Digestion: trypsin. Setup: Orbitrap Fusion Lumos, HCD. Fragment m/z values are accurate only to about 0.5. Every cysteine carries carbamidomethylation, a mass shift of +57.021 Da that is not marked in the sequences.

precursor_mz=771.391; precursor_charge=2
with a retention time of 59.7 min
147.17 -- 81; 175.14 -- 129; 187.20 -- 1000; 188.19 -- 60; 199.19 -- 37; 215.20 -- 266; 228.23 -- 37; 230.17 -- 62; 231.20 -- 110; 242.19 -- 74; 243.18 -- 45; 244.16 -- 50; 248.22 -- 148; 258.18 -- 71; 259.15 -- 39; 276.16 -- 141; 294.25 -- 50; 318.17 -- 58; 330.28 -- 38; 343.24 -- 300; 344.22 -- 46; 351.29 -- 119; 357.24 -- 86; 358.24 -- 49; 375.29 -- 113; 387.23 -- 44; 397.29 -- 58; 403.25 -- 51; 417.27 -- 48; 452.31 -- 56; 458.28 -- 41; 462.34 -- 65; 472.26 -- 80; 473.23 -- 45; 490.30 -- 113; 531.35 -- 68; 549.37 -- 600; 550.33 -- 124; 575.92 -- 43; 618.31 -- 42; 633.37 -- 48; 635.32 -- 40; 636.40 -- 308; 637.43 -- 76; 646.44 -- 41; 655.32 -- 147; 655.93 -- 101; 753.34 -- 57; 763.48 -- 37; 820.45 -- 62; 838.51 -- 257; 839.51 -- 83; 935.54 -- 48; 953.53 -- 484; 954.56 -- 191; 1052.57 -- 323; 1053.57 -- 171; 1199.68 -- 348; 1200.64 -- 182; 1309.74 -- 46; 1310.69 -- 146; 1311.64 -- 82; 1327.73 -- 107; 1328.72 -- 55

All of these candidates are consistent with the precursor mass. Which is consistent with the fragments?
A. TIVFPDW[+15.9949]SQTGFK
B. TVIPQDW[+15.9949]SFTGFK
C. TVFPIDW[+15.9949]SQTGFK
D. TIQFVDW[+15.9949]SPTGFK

Result: D, TIQFVDW[+15.9949]SPTGFK. Totals of matched b and y ions: 6 for A, 5 for B, 5 for C and 14 for D.

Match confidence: probable, 90%
Assignments: 147.17 is y1, 187.20 is a2, 215.20 is b2, 276.16 is y2-H2O, 294.25 is y2, 343.24 is b3, 351.29 is y3, 452.31 is y4, 462.34 is a4, 472.26 is b4-H2O, 490.30 is b4, 531.35 is y5-H2O, 549.37 is y5, 550.33 is y5 isotope, 618.31 is y6-H2O, 636.40 is y6, 637.43 is y6 isotope, 820.45 is y7-H2O, 838.51 is y7, 839.51 is y7 isotope, 935.54 is y8-H2O, 953.53 is y8, 954.56 is y8 isotope, 1052.57 is y9, 1053.57 is y9 isotope, 1199.68 is y10, 1200.64 is y10 isotope, 1309.74 is y11-H2O, 1310.69 is y11-NH3, 1311.64 is y11-NH3 isotope, 1327.73 is y11, 1328.72 is y11 isotope